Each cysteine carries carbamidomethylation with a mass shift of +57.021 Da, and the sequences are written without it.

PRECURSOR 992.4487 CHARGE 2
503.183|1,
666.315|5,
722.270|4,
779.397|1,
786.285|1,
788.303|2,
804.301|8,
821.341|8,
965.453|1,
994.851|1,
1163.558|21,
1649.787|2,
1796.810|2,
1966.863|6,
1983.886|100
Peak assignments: 503.18: b5-NH3; 666.32: y6; 722.27: b7; 779.40: y7; 804.30: b8-NH3; 821.34: b8; 1163.56: y11; 1649.79: y16; 1983.89: prec
Top candidate: GNYANSDVPASEIYGNNAK [very likely]
Elemental formula: C84H126N24O32 | Calculated monoisotopic mass: 1982.8970 Da | Precursor mass error: -7.1 ppm | Matched intensity: 92% | Protein match: FAD-binding PCMH-type domain-containing protein (PDIGIT_LOCUS10063, A0A9W4UL03) | Residues: 430-448 | Neutral mass: 1982.883 Da | Cleavage: one end was not made by the enzyme | Order not shown by the fragments: G1-Y3, A4-D7, P9-E12, Y14-K19

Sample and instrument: Organism(s): Periconia digitata. Sample conditions: strain: Y3 (CNCM I-4278); material: mycelium. enzyme=trypsin. Mass spectrometer used: timsTOF Pro.